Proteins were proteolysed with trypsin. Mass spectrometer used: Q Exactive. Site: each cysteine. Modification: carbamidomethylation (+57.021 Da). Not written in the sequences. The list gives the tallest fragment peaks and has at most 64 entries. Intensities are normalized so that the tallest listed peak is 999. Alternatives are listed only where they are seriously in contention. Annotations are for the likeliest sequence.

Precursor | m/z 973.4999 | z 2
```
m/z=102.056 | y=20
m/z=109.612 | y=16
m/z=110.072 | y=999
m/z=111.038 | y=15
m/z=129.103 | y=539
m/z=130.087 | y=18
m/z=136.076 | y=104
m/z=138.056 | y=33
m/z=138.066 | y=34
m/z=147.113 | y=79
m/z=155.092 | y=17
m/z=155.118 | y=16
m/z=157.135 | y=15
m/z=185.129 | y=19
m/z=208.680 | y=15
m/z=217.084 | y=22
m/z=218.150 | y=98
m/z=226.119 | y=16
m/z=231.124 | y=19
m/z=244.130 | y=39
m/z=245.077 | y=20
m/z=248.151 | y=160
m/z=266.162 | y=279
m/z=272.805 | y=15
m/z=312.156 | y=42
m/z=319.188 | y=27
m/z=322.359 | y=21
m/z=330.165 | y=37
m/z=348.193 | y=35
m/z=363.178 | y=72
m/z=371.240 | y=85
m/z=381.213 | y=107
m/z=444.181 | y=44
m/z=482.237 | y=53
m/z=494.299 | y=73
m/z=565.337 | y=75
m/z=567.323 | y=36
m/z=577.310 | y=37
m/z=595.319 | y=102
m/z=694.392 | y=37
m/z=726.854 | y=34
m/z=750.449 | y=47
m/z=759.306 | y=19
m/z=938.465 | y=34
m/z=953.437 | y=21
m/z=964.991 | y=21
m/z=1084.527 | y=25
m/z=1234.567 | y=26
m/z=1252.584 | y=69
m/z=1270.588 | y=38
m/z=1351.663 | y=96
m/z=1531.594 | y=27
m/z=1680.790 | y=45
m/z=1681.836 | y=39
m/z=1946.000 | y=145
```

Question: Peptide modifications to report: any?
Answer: No, there is none to report.

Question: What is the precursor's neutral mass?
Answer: M = (m/z − 1.00728) × 2 = 1944.985 Da.

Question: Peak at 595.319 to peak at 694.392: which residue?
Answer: The gap amounts to 99.073; the matching residue is valine (V) at residue mass 99.068.

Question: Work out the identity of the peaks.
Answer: {"imm(E)": 102.056, "imm(H)": 110.072, "y1-H2O": 129.103, "y1-NH3": 130.087, "imm(Y)": 136.076, "y1": 147.113, "AL-CO internal": 157.135, "AL internal": 185.129, "DT internal": 217.084, "y2": 218.150, "KD internal": 244.130, "ED internal": 245.077, "b2-H2O": 248.151, "b2": 266.162, "DTI-H2O internal": 312.156, "DTI internal": 330.165, "ALY internal": 348.193, "b3-H2O": 363.178, "y3": 381.213, "b4": 482.237, "y4": 494.299, "y5": 565.337, "a5": 567.323, "b5-H2O": 577.310, "b5": 595.319, "b6": 694.392, "b13 2+": 726.854, "y7": 750.449, "b8": 938.465, "parent-NH3 2+": 964.991, "y12": 1351.663, "parent": 1946.000}

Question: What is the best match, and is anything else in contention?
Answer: HKDTIVEDEEGKALYAK (99%)